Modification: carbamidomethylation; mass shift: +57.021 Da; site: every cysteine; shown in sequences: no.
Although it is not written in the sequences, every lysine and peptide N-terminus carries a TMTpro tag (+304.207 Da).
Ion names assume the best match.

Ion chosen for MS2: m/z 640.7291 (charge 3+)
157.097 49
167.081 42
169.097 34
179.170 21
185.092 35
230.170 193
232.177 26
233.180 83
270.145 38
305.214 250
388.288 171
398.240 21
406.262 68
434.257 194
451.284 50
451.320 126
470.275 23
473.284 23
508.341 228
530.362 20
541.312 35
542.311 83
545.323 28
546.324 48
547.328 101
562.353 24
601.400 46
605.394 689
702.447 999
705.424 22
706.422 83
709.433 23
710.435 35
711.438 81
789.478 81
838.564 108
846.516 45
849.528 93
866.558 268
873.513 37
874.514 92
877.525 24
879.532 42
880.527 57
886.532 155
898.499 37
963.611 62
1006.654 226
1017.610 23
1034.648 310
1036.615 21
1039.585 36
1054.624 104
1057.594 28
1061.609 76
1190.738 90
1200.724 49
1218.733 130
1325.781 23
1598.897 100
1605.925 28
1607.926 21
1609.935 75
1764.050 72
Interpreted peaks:
m/z 157.097: int. PS-CO
m/z 167.081: int. PS-H2O
m/z 169.097: int. PA
m/z 185.092: int. PS
m/z 305.214: intact tag
m/z 406.262: a1
m/z 434.257: b1
m/z 451.320: y1
m/z 508.341: y2
m/z 530.362: int. KP
m/z 601.400: int. KPA
m/z 605.394: y3
m/z 702.447: y4
m/z 789.478: y5
m/z 838.564: a2
m/z 849.528: b2-NH3
m/z 866.558: b2
m/z 886.532: y6
m/z 963.611: b3
m/z 1006.654: a4
m/z 1034.648: b4
m/z 1036.615: y8-H2O
m/z 1054.624: y8
m/z 1190.738: a6
m/z 1200.724: b6-H2O
m/z 1218.733: b6
Possible identities: {"EKPAPSPPGK": 0.99}
Error: -0.4 ppm
Explained intensity: 69%
Cleavages seen: 9 of 9
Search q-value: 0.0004
Protein match: Sarcospan (SSPN, A0A9F2KUA5)
Location: 5-14
Neutral mass: 1919.165 Da
Order not fixed by the main ion series: none

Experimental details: organism=Python bivittatus. Sample details: material: heart ventricle tissue; mixed: pooled feeding timepoints (TMT multiplex). Digestion enzyme: trypsin. Run on Q Exactive HF-X. Charge deconvolution was applied to those fragments whose charge was readable.